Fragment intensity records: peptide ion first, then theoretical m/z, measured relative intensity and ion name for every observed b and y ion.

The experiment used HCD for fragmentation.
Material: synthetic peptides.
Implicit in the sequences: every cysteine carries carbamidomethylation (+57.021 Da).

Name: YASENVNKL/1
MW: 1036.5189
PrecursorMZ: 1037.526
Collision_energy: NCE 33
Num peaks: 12
235.108 32 b2+
260.197 30 y2+
322.140 24 b3+
374.240 78 y3+
451.182 27 b4+
473.308 37 y4+
565.225 69 b5+
587.351 45 y5+
664.294 100 b6+
778.337 22 b7+
803.426 41 y7+
906.432 15 b8+

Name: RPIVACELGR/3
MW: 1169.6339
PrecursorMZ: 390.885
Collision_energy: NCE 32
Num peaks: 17
173.116 1 y3++
175.119 34 y1+
232.140 46 y2+
233.660 1 b4++
254.161 15 b2+
269.179 4 b5++
317.652 6 y5++
345.224 79 y3+
367.245 100 b3+
466.314 89 b4+
474.267 74 y4+
537.351 68 b5+
634.298 55 y5+
697.381 11 b6+
705.335 34 y6+
804.403 2 y7+
826.424 10 b7+

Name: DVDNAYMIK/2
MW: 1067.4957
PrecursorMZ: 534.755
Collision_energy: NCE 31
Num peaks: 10
147.113 19 y1+
215.103 30 b2+
260.197 17 y2+
330.130 4 b3+
391.237 19 y3+
515.210 6 b5+
554.301 17 y4+
625.338 13 y5+
739.381 21 y6+
854.408 100 y7+

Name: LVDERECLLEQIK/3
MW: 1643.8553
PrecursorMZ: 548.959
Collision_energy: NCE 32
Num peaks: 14
147.113 10 y1+
213.160 9 b2+
260.197 8 y2+
388.255 4 y3+
517.298 7 y4+
594.824 4 y9++
630.382 5 y5+
659.345 33 y10++
716.859 100 y11++
743.466 2 y6+
766.393 34 y12++
902.404 3 b7+
1015.488 3 b8+
1385.673 1 b11+

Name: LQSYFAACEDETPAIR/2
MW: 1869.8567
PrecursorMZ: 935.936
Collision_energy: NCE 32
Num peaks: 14
175.119 20 y1+
242.150 79 b2+
329.182 24 b3+
456.293 55 y4+
557.341 33 y5+
686.383 50 y6+
801.410 24 y7+
930.453 27 y8+
1090.483 85 y9+
1161.521 88 y10+
1232.558 100 y11+
1379.626 80 y12+
1542.689 25 y13+
1629.721 44 y14+

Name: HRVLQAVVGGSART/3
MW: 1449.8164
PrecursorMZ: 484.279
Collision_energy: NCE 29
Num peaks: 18
294.167 2 b2+
317.693 32 b5++
324.177 7 y7++
347.204 2 y3+
353.211 100 b6++
402.746 51 b7++
434.236 3 y4+
452.280 9 b8++
480.791 3 b9++
491.257 15 y5+
506.320 3 b4+
548.279 87 y6+
634.378 6 b5+
647.347 57 y7+
705.415 30 b6+
746.416 5 y8+
804.484 18 b7+
817.453 3 y9+

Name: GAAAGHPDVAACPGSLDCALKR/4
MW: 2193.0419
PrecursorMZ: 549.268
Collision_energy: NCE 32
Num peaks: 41
129.066 27 b2+
175.119 9 y1+
200.103 9 b3+
271.140 2 b4+
303.214 4 y2+
324.187 6 y5++
372.866 13 y10+++
381.700 4 y6++
388.688 1 b9++
416.298 4 y3+
424.206 3 b10++
426.209 3 y11+++
438.242 4 y7++
459.725 2 b11++
465.220 6 b6+
481.758 8 y8++
487.335 3 y4+
510.269 13 y9++
558.795 100 y10++
577.284 4 y16+++
622.970 2 y17+++
638.810 12 y11++
641.977 1 y18+++
647.366 13 y5+
665.656 4 y19+++
674.329 3 y12++
677.300 2 b8+
689.335 13 y20+++
709.848 2 y13++
759.382 2 y14++
762.393 18 y6+
776.369 6 b9+
847.406 10 b10+
865.422 16 y16++
875.477 7 y7+
918.443 11 b11+
962.509 7 y8+
1019.530 10 y9+
1078.474 1 b12+
1116.583 22 y10+
1276.614 2 y11+